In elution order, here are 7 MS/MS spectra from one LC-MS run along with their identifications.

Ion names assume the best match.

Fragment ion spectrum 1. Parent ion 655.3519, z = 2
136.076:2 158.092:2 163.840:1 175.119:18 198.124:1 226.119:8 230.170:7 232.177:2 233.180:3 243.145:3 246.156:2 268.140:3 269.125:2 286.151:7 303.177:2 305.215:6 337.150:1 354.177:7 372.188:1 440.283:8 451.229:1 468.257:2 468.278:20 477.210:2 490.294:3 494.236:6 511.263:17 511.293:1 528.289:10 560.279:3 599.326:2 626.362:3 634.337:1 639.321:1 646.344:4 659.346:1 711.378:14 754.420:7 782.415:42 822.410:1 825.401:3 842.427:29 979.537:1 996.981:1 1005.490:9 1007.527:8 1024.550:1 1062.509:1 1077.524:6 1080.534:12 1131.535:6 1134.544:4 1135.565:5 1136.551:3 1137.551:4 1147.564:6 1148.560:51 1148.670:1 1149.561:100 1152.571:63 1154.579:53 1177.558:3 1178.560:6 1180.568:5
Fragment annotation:
| m/z | ion |
|---|---|
| 175.12 | y1 +R |
| 303.18 | y2 +Q |
| 528.29 | y4 +PQ |
| 599.33 | y5 +A |
| 842.43 | y7 +WG |
| 468.28 | b1 +[+304.2071]-Y |
| 711.38 | b3 +WG |
| 782.42 | b4 +A |
| 1007.53 | b6 +PQ |
| 158.09 | y1-NH3 |
| 286.15 | y2-NH3 |
| 511.26 | y4-NH3 |
| 639.32 | y6-NH3 |
| 825.40 | y7-NH3 |
| 440.28 | a1 |
| 626.36 | a2 |
| 754.42 | a4 |
| 979.54 | a6 |
| 646.34 | precursor-H2O 2+ |
| 226.12 | int. GAP |
| 354.18 | int. PQQ |
| 136.08 | imm Y |
| 305.22 | whole tag |
Best hit: [+304.2071]-YWGAPQQR (98%)
Monoisotopic mass: 1308.6900 Da | Explained intensity: 36% | Neutral mass: 1308.689 Da | Stretches of unproven order: W2-G3, P5-Q6

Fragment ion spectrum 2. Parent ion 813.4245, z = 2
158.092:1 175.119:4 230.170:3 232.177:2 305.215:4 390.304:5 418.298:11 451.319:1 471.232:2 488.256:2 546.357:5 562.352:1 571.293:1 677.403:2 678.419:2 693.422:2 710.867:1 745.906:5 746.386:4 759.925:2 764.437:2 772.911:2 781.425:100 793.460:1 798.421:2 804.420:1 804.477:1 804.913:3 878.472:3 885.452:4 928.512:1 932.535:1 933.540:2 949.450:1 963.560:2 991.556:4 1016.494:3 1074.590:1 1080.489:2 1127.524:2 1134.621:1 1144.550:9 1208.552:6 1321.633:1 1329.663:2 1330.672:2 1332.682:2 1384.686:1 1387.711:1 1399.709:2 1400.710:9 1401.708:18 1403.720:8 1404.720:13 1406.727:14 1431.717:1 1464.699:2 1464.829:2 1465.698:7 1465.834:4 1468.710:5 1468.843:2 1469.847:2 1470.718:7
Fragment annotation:
| m/z | ion |
|---|---|
| 175.12 | y1 +R |
| 488.26 | y4 +NQA |
| 949.45 | y8 |
| 1080.49 | y9 +M |
| 1208.55 | y10 +Q |
| 418.30 | b1 +[+304.2071]-I |
| 546.36 | b2 +Q |
| 677.40 | b3 +M |
| 878.47 | b5 +SN |
| 991.56 | b6 +L |
| 158.09 | y1-NH3 |
| 471.23 | y4-NH3 |
| 571.29 | y5-CH4SO |
| 798.42 | y7-CH4SO |
| 885.45 | y8-CH4SO |
| 1016.49 | y9-CH4SO |
| 1144.55 | y10-CH4SO |
| 1074.59 | b7-CH4SO |
| 390.30 | a1 |
| 963.56 | a6 |
| 781.43 | precursor-CH4SO 2+ |
| 804.42 | precursor-H2O 2+ |
| 804.91 | precursor-NH3 2+ |
| 305.22 | whole tag |
Best hit: [+304.2071]-IQMSNLM[+15.9949]NQAR (99%)
Monoisotopic mass: 1624.8350 Da | Explained intensity: 55% | Neutral mass: 1624.834 Da | Stretches of unproven order: S4-N5, N8-A10

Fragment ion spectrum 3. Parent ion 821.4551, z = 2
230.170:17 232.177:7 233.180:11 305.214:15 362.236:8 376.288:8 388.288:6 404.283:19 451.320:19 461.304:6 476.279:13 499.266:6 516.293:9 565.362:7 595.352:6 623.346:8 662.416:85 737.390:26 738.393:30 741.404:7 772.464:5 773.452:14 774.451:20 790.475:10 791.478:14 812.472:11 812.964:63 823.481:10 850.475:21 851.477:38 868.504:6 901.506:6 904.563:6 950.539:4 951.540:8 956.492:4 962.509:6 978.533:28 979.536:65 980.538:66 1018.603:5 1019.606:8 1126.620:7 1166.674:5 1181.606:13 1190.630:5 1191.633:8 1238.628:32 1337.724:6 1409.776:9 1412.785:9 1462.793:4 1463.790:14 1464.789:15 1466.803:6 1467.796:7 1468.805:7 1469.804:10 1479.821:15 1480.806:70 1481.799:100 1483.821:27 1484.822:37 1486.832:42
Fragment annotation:
| m/z | ion |
|---|---|
| 516.29 | y4 |
| 741.40 | y7 +PGA |
| 956.49 | y10 +GAS |
| 1181.61 | y13 +PGA |
| 1238.63 | y14 +G |
| 404.28 | b1 +[+304.2071]-V |
| 461.30 | b2 +G |
| 901.51 | b8 |
| 1126.62 | b11 +PGA |
| 1467.80 | b14 +PPF |
| 499.27 | y4-NH3 |
| 376.29 | a1 |
| 305.21 | whole tag |
| 1468.81 | b14 isotope |
| 1469.80 | b14 2nd isotope |
Best hit: [+304.2071]-VGPGAGASPGAPPFR (90%)
Monoisotopic mass: 1640.8959 Da | Explained intensity: 13% | Neutral mass: 1640.896 Da | Stretches of unproven order: P3-A5, G6-S8, P9-A11, P12-F14

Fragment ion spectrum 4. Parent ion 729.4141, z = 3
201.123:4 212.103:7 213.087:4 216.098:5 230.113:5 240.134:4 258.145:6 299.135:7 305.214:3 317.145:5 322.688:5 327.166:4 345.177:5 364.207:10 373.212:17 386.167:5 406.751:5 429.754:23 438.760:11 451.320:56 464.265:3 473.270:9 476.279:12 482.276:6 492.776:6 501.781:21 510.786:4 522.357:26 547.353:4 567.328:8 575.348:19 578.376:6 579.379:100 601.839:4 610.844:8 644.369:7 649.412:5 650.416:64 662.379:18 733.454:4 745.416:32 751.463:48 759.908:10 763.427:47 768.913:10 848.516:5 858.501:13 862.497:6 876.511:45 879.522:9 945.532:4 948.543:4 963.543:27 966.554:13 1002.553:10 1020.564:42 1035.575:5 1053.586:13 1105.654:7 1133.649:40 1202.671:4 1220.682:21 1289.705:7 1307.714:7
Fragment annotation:
| m/z | ion |
|---|---|
| 451.32 | y1 +K[+304.2071] |
| 522.36 | y2 +A |
| 579.38 | y3 +G |
| 650.42 | y4 +A |
| 751.46 | y5 +T |
| 879.52 | y6 +Q |
| 966.55 | y7 +S |
| 1053.59 | y8 +S |
| 476.28 | b2 +[+304.2071]-GN |
| 575.35 | b3 +V |
| 662.38 | b4 +S |
| 763.43 | b5 +T |
| 876.51 | b6 +I |
| 963.54 | b7 +S |
| 1020.56 | b8 +G |
| 1133.65 | b9 +L |
| 1220.68 | b10 +S |
| 1307.71 | b11 +S |
| 733.45 | y5-H2O |
| 862.50 | y6-NH3 |
| 948.54 | y7-H2O |
| 1035.58 | y8-H2O |
| 644.37 | b4-H2O |
| 745.42 | b5-H2O |
| 858.50 | b6-H2O |
| 945.53 | b7-H2O |
| 1002.55 | b8-H2O |
| 1202.67 | b10-H2O |
| 1289.71 | b11-H2O |
| 547.35 | a3 |
| 848.52 | a6 |
| 1105.65 | a9 |
| 201.12 | int. IS |
| 212.10 | int. QT-H2O |
| 216.10 | int. SQ |
| 230.11 | int. QT |
| 240.13 | int. ISG-H2O |
| 258.15 | int. ISG |
| 299.14 | int. SQT-H2O |
| 317.15 | int. SQT |
| 345.18 | int. SGLS |
| 305.21 | whole tag |
Best hit: [+304.2071]-GNVSTISGLSSQTAGAK[+304.2071] (99%)
Monoisotopic mass: 2185.2200 Da | Explained intensity: 81% | Neutral mass: 2185.220 Da | Stretches of unproven order: G1-N2

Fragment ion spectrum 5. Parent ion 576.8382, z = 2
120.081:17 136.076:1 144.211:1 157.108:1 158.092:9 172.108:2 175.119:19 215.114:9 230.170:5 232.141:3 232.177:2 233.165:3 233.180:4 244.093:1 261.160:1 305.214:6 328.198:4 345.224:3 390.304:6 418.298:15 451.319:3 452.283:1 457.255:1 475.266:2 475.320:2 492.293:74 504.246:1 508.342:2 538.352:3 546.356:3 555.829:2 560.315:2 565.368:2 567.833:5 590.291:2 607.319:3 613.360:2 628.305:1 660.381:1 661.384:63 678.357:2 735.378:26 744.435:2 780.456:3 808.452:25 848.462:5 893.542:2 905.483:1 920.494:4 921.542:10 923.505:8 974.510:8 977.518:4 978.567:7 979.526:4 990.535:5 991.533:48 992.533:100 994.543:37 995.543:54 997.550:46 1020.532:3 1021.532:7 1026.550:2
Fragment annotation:
| m/z | ion |
|---|---|
| 175.12 | y1 +R |
| 232.14 | y2 +G |
| 345.22 | y3 +L |
| 492.29 | y4 +F |
| 607.32 | y5 +D |
| 678.36 | y6 +A |
| 735.38 | y7 +G |
| 418.30 | b1 +[+304.2071]-I |
| 475.32 | b2 +G |
| 546.36 | b3 +A |
| 661.38 | b4 +D |
| 808.45 | b5 +F |
| 921.54 | b6 +L |
| 978.57 | b7 +G |
| 157.11 | y1-H2O |
| 158.09 | y1-NH3 |
| 215.11 | y2-NH3 |
| 328.20 | y3-NH3 |
| 475.27 | y4-NH3 |
| 590.29 | y5-NH3 |
| 390.30 | a1 |
| 780.46 | a5 |
| 893.54 | a6 |
| 567.83 | precursor-H2O 2+ |
| 233.17 | int. FL-CO |
| 244.09 | int. GAD |
| 261.16 | int. FL |
| 120.08 | imm F |
| 305.21 | whole tag |
Best hit: [+304.2071]-IGADFLGR (99%)
Monoisotopic mass: 1151.6623 Da | Explained intensity: 46% | Neutral mass: 1151.662 Da | Stretches of unproven order: none

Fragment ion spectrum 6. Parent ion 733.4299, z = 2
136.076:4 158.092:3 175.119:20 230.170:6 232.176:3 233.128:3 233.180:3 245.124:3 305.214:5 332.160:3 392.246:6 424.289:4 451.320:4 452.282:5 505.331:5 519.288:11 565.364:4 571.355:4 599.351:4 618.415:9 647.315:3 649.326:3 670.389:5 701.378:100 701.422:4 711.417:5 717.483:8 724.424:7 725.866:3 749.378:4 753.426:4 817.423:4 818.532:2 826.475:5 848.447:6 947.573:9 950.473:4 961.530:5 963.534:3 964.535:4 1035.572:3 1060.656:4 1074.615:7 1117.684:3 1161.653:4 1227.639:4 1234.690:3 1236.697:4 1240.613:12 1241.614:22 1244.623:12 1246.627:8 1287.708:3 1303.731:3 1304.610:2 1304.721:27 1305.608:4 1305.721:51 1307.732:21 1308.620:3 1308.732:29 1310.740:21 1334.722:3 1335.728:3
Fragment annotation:
| m/z | ion |
|---|---|
| 175.12 | y1 +R |
| 519.29 | y5 |
| 749.38 | y7 +TE |
| 848.45 | y8 +V |
| 961.53 | y9 +L |
| 1074.62 | y10 +L |
| 392.25 | b1 +[+304.2071]-S |
| 505.33 | b2 +L |
| 618.42 | b3 +L |
| 717.48 | b4 +V |
| 818.53 | b5 +T |
| 947.57 | b6 +E |
| 1060.66 | b7 +L |
| 1117.68 | b8 +G |
| 158.09 | y1-NH3 |
| 245.12 | y2-NH3 |
| 332.16 | y3-NH3 |
| 724.42 | precursor-H2O 2+ |
| 305.21 | whole tag |
Best hit: [+304.2071]-SLLVTELGSSR (99%)
Monoisotopic mass: 1464.8472 Da | Explained intensity: 22% | Neutral mass: 1464.845 Da | Stretches of unproven order: none

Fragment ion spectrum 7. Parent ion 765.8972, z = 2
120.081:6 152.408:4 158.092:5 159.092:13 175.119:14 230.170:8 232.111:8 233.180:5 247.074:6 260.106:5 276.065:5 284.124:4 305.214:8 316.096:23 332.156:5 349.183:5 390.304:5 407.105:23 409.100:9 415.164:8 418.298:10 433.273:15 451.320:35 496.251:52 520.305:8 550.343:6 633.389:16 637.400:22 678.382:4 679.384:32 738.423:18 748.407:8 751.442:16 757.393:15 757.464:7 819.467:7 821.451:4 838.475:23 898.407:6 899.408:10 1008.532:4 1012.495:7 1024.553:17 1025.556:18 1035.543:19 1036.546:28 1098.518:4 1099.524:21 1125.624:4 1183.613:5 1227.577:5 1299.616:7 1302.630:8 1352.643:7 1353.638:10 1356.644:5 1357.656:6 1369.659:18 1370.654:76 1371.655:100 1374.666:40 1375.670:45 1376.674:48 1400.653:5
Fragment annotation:
| m/z | ion |
|---|---|
| 175.12 | y1 +R |
| 349.18 | y3 +SS |
| 496.25 | y4 +F |
| 898.41 | y7 +WTD |
| 1098.52 | y9 +SI |
| 433.27 | b1 +[+304.2071]-Q |
| 520.31 | b2 +S |
| 633.39 | b3 +I |
| 819.47 | b4 +W |
| 1035.54 | b6 +TD |
| 158.09 | y1-NH3 |
| 332.16 | y3-NH3 |
| 120.08 | imm F |
| 159.09 | imm W |
| 305.21 | whole tag |
Best hit: [+304.2071]-QSIWTDFSSR (99%)
Monoisotopic mass: 1529.7799 Da | Explained intensity: 19% | Neutral mass: 1529.780 Da | Stretches of unproven order: T5-D6

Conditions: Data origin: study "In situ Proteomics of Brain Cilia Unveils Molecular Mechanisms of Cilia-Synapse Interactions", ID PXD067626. The sample was sourced from Mus musculus. The sample: extract: streptavidin-enriched biotinylated proteins; fraction: fraction 9. Peptides were produced with trypsin as the protease. MS/MS fragmentation: HCD.